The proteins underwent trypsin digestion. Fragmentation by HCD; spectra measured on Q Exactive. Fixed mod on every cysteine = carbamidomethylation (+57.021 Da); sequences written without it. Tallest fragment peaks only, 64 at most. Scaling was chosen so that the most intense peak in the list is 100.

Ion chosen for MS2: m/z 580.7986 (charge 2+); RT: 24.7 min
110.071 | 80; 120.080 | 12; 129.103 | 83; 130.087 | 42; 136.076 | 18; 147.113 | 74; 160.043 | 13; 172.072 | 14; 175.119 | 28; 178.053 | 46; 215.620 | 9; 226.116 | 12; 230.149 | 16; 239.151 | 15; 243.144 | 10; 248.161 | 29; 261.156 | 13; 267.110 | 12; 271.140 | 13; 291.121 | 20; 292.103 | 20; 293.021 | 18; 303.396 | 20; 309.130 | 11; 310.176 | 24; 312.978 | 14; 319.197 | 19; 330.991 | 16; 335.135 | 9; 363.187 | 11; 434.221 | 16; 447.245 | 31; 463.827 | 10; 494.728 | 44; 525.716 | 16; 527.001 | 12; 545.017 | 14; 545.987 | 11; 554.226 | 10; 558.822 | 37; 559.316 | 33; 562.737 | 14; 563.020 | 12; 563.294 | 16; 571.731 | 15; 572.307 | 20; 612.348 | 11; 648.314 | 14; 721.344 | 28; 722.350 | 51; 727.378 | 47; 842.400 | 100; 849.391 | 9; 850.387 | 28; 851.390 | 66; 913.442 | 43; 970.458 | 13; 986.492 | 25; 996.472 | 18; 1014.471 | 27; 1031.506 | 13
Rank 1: VRQEVDDATK
Confidence in the match: 99%
Modifications: none; Monoisotopic mass: 1159.5833 Da; Matched intensity: 38%; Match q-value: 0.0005; Precursor neutral mass: 1159.583 Da
Peaks accounted for:
m/z 842.400: b7
m/z 129.103: y1-H2O
m/z 147.113: y1
m/z 727.378: b6
m/z 913.442: b8
m/z 130.087: y1-NH3
m/z 248.161: y2
m/z 1014.471: b9
m/z 986.492: a9
m/z 319.197: y3
m/z 996.472: b9-H2O
m/z 434.221: y4
m/z 230.149: y2-H2O
m/z 239.151: b2-NH3
m/z 648.314: y6
m/z 612.348: b5